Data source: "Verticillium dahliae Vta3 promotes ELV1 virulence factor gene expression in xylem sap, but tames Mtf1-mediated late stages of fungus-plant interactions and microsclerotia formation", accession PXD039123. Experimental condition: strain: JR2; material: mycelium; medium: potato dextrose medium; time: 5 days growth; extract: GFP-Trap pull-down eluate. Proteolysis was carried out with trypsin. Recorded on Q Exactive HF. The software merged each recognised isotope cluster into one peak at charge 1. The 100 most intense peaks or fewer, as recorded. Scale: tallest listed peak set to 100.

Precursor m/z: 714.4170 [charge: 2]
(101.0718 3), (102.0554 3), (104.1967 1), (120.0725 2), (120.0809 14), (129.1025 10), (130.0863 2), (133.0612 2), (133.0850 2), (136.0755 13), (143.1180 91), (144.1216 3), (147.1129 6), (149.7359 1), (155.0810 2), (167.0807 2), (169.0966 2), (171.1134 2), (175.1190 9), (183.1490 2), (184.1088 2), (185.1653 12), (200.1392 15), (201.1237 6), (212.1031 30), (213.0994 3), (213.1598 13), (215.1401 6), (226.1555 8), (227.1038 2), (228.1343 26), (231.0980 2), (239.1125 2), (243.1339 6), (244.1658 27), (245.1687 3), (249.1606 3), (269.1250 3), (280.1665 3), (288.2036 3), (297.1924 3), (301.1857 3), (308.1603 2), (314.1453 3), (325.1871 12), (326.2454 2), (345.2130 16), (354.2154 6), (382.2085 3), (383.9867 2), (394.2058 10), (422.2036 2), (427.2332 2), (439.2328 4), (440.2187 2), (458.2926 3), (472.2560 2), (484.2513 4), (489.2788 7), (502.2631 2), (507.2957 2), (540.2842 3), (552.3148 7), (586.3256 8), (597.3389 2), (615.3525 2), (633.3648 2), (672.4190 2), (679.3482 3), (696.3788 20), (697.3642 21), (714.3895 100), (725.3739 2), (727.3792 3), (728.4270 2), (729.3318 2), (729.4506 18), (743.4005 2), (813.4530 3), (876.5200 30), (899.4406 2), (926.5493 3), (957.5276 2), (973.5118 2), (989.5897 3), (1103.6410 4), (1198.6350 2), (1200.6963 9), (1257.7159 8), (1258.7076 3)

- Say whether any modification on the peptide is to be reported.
  Yes. Present: carbamidomethylation on the N-terminus.

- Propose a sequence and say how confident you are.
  {"[+57.0215]-IGPNIFGTIITPK": "fairly high, 90%"}

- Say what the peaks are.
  [(120.0809, "F immonium"), (129.1025, "y1-H2O"), (130.0863, "y1-NH3"), (143.1180, "a1"), (144.1216, "a1 M+1"), (147.1129, "y1"), (155.0810, "int. GP"), (171.1134, "b1"), (184.1088, "int. PN-CO"), (200.1392, "a2"), (212.1031, "int. PN"), (215.1401, "int. TI"), (226.1555, "y2-H2O"), (228.1343, "b2"), (244.1658, "y2"), (245.1687, "y2 M+1"), (269.1250, "int. GPN"), (297.1924, "a3"), (325.1871, "b3"), (345.2130, "y3"), (382.2085, "int. GPNI"), (422.2036, "b4-NH3"), (439.2328, "b4"), (458.2926, "y4"), (472.2560, "int. PNIF"), (552.3148, "b5"), (729.4506, "y7"), (876.5200, "y8"), (1103.6410, "y10"), (1200.6963, "y11"), (1257.7159, "y12")]

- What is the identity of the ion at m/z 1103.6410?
  m/z 1103.6410 is identified as y10, representing the last 10 residues (NIFGTIITPK), charge 1+.

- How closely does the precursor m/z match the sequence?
  From the calculated m/z, 714.4165, an error of +0.7 ppm follows.

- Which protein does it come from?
  MGS-like domain-containing protein (BJF96_g4752, A0A2J8CVR0), residues 394 to 406.

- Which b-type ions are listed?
  b1, b2, b3, b4 and b5.